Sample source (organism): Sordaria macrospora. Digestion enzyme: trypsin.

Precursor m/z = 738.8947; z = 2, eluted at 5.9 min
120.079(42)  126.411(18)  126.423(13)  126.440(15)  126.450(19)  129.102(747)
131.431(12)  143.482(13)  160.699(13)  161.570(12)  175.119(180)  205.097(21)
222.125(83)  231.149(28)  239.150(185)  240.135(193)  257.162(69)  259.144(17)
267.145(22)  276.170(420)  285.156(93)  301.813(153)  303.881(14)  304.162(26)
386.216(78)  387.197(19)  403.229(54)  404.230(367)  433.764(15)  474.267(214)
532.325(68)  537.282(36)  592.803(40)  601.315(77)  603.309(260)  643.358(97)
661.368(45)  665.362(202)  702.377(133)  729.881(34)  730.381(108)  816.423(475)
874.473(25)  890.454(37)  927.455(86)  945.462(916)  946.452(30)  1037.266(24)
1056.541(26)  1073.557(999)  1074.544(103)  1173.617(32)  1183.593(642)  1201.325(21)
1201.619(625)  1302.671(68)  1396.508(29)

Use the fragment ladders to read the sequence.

Precursor record: m/z 738.8947 | charge 2+ | neutral mass 1475.775 Da.

y series, read from the C-terminus, starting from water plus a proton (19.018):
y1 175.119: +156.101 = R
y2 304.162: +129.043 = E
y3 403.229: +99.067 = V
y4 474.267: +71.038 = A
y5 603.309: +129.042 = E
y6 702.377: +99.068 = V
y7 816.423: +114.046 = N
y8 945.462: +129.039 = E
y9 1073.557: +128.095 = K
y10 1201.619: +128.062 = Q
What remains between the final y ion and the whole peptide (MH+)? 275.16 = perhaps F + K (order unknown)

b ions, from the N-terminus, starting at a proton (1.007):
b2 276.170: +275.163 = perhaps F + K (order unknown)
b3 404.230: +128.060 = Q
b4 532.325: +128.095 = K
b5 661.368: +129.043 = E
b7 874.473: +213.105 = perhaps G + R, or N + V (order unknown)
b9 1074.544: +200.071 = perhaps A + E (order unknown)
b10 1173.617: +99.073 = V
b11 1302.671: +129.054 = E
Final b -> MH+ less water: 156.10 = R

Combined: [275.163]QKENVEAVER. These steps give only the mass of each gap.

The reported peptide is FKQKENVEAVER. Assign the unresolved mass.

- FK: calculated 275.163, observed 275.163
Peptide mass: 1475.773 Da (calculated).

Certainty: 99%
Assigned peaks:
m/z 175.119: y1+
m/z 304.162: y2+
m/z 403.229: y3+
m/z 474.267: y4+
m/z 603.309: y5+
m/z 702.377: y6+
m/z 816.423: y7+
m/z 945.462: y8+
m/z 1073.557: y9+
m/z 537.282: y9++
m/z 1201.619: y10+
m/z 601.315: y10++
m/z 665.362: y11++
m/z 276.170: b2+
m/z 404.230: b3+
m/z 532.325: b4+
m/z 661.368: b5+
m/z 874.473: b7+
m/z 1074.544: b9+
m/z 1173.617: b10+
m/z 1302.671: b11+
m/z 927.455: y8-H2O+
m/z 1183.593: y10-H2O+
m/z 592.803: y10-NH3++
m/z 259.144: b2-NH3+
m/z 386.216: b3-H2O+
m/z 387.197: b3-NH3+
m/z 643.358: b5-H2O+
m/z 1056.541: b9-H2O+
m/z 729.881: p-H2O++
m/z 730.381: p-NH3++
m/z 257.162: int. KQ
m/z 120.079: immonium F